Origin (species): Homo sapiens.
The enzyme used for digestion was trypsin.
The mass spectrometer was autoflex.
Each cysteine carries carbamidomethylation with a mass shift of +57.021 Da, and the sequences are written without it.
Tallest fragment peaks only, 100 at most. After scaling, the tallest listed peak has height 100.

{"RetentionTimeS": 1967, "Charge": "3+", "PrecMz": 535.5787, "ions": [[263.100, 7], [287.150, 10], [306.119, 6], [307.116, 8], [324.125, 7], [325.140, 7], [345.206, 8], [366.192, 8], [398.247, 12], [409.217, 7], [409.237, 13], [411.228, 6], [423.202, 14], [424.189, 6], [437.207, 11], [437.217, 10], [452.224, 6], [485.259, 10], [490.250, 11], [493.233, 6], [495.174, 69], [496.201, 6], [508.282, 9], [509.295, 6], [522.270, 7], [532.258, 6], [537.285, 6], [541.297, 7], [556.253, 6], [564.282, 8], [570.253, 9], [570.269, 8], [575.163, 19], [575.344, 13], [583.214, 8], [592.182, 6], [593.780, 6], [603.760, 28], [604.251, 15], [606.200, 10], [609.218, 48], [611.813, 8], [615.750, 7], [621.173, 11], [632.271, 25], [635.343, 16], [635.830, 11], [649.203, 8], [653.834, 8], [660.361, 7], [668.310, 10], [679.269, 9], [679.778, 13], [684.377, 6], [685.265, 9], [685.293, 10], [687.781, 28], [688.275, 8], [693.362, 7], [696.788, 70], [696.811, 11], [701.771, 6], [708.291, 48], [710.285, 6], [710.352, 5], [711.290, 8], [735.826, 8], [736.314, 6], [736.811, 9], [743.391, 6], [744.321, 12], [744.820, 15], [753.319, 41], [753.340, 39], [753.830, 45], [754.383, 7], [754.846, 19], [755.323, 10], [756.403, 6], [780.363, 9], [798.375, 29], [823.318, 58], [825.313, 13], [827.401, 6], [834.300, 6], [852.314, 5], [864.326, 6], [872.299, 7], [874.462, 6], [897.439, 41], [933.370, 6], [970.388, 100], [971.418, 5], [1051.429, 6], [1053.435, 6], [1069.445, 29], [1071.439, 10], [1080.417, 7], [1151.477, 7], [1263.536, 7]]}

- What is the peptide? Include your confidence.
  VLEGHVFDVNCCR, probability 99%

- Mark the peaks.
  LEGH internal = 437.217 | y3 = 495.174 | y9 2+ = 603.760 | y4 = 609.218 | y10 2+ = 632.271 | b6 = 635.343 | y11-H2O 2+ = 687.781 | y11-NH3 2+ = 688.275 | y11 2+ = 696.788 | y5 = 708.291 | y12-H2O 2+ = 744.321 | y12-NH3 2+ = 744.820 | y12 2+ = 753.340 | y6 = 823.318 | b8 = 897.439 | y7 = 970.388 | y8-H2O = 1051.429 | y8 = 1069.445 | y10 = 1263.536

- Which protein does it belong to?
  Proteasomal ATPase-associated factor 1 (PAAF1, Q9BRP4), residues 129 to 141.

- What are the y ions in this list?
  y3, y4, y5, y6, y7, y8, y9, y10, y11 and y12.

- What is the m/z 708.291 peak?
  m/z 708.291 is labelled y5, which refers to the last 5 residues (VNCCR), charge 1+.

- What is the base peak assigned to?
  m/z 970.388: y7, the last 7 residues (FDVNCCR), charge 1+.